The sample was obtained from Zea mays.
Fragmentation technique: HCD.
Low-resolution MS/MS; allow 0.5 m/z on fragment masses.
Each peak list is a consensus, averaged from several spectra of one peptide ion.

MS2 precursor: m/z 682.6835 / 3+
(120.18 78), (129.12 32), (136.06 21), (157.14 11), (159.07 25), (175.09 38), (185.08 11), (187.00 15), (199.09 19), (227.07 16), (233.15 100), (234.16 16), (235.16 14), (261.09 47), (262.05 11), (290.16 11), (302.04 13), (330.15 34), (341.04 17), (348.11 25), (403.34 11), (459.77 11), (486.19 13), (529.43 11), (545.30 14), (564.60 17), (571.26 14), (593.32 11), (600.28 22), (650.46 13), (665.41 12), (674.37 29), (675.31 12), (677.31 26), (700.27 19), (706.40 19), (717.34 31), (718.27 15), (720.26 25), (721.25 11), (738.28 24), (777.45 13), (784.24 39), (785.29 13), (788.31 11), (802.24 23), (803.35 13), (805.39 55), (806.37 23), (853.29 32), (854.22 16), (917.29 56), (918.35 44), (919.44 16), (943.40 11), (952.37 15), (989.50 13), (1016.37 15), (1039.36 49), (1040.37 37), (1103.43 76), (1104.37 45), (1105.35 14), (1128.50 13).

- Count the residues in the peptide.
  17 residues in total.

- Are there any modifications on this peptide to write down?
  None to report.

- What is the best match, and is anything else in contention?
  KTMEINPENAIMEELRK
ID confidence: very strong

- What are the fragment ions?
  y4+ 545.30
y5+ 674.37
y6+ 805.39
y6++ 403.34
y7++ 459.77
y8+ 989.50
y9+ 1103.43
y11++ 665.41
b5++ 302.04
b6+ 717.34
b8+ 943.40
b9++ 529.43
b10+ 1128.50
b10++ 564.60
y1-H2O+ 129.12
b6-NH3+ 700.27
y5+ isotope 675.31
b6+ isotope 718.27
y6+ isotope 806.37
y9+ isotope 1104.37

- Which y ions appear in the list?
  y4, y5, y6, y7, y8, y9 and y11.

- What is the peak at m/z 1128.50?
  The ion b10+ accounts for m/z 1128.50: the first 10 residues (KTMEINPENA), charge 1+.

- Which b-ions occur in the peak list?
  b5, b6, b8, b9 and b10.